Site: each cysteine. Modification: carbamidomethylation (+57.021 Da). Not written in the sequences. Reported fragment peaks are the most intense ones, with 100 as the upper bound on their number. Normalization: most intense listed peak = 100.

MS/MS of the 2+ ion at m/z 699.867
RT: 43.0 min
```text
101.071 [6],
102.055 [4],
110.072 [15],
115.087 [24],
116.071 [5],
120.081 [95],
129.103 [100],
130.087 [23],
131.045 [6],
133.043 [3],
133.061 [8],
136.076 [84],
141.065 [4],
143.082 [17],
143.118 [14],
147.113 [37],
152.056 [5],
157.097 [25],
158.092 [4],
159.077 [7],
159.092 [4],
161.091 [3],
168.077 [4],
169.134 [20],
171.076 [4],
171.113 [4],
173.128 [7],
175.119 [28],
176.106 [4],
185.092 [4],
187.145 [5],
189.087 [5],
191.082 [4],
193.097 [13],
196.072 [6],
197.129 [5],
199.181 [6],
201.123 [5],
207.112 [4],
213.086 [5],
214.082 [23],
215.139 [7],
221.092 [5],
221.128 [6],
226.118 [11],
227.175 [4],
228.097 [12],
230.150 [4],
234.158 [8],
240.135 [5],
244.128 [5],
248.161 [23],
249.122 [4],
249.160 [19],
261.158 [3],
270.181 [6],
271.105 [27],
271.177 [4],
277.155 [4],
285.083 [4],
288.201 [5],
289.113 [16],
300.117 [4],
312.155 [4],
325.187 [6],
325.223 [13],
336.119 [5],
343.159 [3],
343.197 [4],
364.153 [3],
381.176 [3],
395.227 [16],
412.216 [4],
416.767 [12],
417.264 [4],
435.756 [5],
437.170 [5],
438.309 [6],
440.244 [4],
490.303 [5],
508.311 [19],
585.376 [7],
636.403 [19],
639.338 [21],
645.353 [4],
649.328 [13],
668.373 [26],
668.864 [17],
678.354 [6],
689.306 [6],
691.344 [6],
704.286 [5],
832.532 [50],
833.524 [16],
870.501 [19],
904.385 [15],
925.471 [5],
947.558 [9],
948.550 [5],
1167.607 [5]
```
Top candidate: [Carbamyl]-STGYDPVKLFTK
Est. probability: 99%
Runners-up: none
Modified residues: carbamylation on the N-terminus
Calculated mass: 1397.7191 Da
Matched intensity: 50%
Bonds covered: 9 of 11
Taxon: Homo sapiens
Identified fragments: y1 147.113; y2 248.161; y3 395.227; y4 508.311; y5 636.403; y7 832.532; y7++ 416.767; y8 947.558; b1 131.045; b3 289.113; y1-H2O 129.103; y1-NH3 130.087; y2-H2O 230.150; y4-H2O 490.303; b2-H2O 214.082; b3-H2O 271.105; p-NH3++ 691.344; int. DPV 312.155; int. PVK 325.223; int. GYD 336.119; int. PVKL 438.309; int. PVKLF 585.376; immonium F 120.081; immonium Y 136.076

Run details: The sample under study is from Homo sapiens. Sample conditions: material: lung tissue; clinical group: lung squamous cell carcinoma tumor; method: label-free LC-MS/MS, Q Exactive, basic reversed-phase fractionation; fraction: bRPLC fraction 04. The proteins had been digested by trypsin. Fragmentation | HCD.